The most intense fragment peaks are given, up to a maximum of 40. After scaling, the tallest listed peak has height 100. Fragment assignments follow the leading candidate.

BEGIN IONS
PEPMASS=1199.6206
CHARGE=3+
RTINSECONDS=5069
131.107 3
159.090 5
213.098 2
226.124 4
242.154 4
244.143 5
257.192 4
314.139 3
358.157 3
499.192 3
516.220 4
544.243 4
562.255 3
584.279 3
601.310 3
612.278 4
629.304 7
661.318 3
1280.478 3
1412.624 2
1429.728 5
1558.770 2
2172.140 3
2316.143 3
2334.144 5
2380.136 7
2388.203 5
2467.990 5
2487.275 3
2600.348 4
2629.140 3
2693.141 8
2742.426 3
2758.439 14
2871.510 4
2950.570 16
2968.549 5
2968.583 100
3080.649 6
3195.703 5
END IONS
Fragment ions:
1429.728	y13
1558.770	y14
2172.140	y19
2388.203	y21
2487.275	y22
2600.348	y23
2758.439	y25
2871.510	y26
2968.549	y27
3195.703	y29
516.220	b5
629.304	b6
244.143	y2-H2O
2950.570	y27-H2O
499.192	b5-NH3
612.278	b6-NH3
601.310	a6
159.090	immonium W
Suggested sequence: SAGWNIPIGTLVSEGILKW[+15.9949]EGPEKEQIESAVSR
Probability: 35%
Precursor neutral mass: 3595.840 Da

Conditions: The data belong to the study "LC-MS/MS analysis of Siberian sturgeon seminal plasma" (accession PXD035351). Derived from Acipenser baerii. Sample details: material: seminal plasma; treatment: LH-RH injection. Digestion: trypsin. Analysis was carried out on Orbitrap Exploris 480.